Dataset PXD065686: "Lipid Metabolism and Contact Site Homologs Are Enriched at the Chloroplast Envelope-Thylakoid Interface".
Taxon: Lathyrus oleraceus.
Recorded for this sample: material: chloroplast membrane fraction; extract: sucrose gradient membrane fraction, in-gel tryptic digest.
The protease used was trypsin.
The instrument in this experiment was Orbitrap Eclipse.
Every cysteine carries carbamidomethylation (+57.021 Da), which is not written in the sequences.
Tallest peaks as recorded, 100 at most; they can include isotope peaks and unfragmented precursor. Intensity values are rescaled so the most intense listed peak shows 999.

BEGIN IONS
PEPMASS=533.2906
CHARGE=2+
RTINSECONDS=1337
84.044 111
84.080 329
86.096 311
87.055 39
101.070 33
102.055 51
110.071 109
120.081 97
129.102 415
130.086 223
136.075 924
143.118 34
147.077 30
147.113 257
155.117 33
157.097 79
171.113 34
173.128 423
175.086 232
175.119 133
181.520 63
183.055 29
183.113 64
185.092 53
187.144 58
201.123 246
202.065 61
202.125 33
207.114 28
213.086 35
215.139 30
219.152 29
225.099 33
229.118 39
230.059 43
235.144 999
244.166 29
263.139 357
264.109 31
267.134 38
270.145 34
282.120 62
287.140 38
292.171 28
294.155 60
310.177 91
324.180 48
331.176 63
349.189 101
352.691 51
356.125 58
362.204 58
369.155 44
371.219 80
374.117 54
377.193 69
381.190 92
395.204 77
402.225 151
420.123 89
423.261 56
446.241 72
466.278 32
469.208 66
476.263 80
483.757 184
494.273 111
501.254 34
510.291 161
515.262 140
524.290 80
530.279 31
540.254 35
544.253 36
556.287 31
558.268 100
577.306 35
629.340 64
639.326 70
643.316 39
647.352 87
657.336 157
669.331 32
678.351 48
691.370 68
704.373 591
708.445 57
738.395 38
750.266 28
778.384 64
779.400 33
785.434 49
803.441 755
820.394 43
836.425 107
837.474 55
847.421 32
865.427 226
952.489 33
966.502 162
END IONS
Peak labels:
  147.113 y1 +K
  310.177 y2 +Y
  423.261 y3 +I
  510.291 y4 +S
  647.352 y5 +H
  324.180 y5^2
  704.373 y6 +G
  352.691 y6^2
  803.441 y7 +V
  402.225 y7^2
  966.502 y8 +Y
  483.757 y8^2
  263.139 b2 +VY
  362.204 b3 +V
  556.287 b5 +GH
  643.316 b6 +S
  129.102 y1-H2O
  130.086 y1-NH3
  629.340 y5-H2O
  785.434 y7-H2O
  738.395 b7-H2O
  235.144 a2
  524.290 parent-H2O^2
  157.097 VG internal
  173.128 SI-CO internal
  183.113 SI-H2O internal
  201.123 SI internal
  225.099 HS internal
  264.109 GHS-H2O internal
  282.120 GHS internal
  294.155 VGH internal
  381.190 VGHS internal
  395.204 GHSI internal
  84.080 Imm-K-NH3
  86.096 Imm-L/I
  110.071 Imm-H
  136.075 Imm-Y
  202.125 SI internal 13C
Proposed peptide: VYVGHSIYK 70%; alternatively VYVGHSLYK 25%
Leucine and isoleucine cannot be told apart here.